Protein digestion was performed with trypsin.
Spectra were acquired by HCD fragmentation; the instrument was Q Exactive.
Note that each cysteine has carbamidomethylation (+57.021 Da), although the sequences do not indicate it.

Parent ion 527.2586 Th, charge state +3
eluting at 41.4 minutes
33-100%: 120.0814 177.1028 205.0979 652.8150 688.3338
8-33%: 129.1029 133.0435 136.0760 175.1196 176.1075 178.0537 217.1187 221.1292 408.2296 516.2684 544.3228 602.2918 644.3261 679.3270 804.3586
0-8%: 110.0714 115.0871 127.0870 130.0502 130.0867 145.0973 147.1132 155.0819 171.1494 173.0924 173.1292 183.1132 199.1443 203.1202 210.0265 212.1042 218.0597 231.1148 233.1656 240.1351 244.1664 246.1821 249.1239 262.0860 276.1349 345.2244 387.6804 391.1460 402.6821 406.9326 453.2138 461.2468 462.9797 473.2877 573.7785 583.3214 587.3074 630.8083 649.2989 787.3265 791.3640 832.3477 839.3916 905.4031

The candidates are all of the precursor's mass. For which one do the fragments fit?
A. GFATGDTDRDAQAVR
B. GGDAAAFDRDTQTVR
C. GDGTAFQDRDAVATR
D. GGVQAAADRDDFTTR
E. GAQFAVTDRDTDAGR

Choice A, GFATGDTDRDAQAVR. b and y ions with a match: 12 for A, 1 for B, 2 for C, 1 for D and 3 for E.

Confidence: near certain, 99%
Peak identities: [(175.1196, "y1"), (345.2244, "y3"), (473.2877, "y4"), (544.3228, "y5"), (408.2296, "y7++"), (516.2684, "y9++"), (573.7785, "y10++"), (602.2918, "y11++"), (652.8150, "y12++"), (688.3338, "y13++"), (205.0979, "b2"), (276.1349, "b3"), (679.3270, "y13-H2O++"), (177.1028, "a2"), (145.0973, "AT-CO internal"), (155.0819, "AT-H2O internal"), (173.0924, "AT internal"), (120.0814, "immonium F")]